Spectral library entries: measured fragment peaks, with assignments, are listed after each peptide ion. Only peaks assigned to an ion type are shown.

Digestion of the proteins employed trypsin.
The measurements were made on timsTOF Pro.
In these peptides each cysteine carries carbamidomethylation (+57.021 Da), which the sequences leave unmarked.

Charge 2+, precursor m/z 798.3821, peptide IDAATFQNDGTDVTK
300.152 18 b3
320.158 9 internal ATF
329.220 7 y3-H2O
347.228 13 y3
371.191 10 b4
454.229 9 b5-H2O
462.254 45 y4
472.241 9 b5
563.307 8 y5
591.314 10 a6
601.298 15 b6-H2O
603.305 6 y6-NH3
619.309 64 b6
732.833 13 y14-H2O++
735.353 52 y7
832.362 7 y8-NH3
849.395 70 y8
959.434 22 y9-H2O
977.450 90 y9
1124.521 100 y10
1225.572 61 y11
1296.595 6 y12
1349.637 31 y13-H2O
1595.750 93 precursor
Match probability: 99%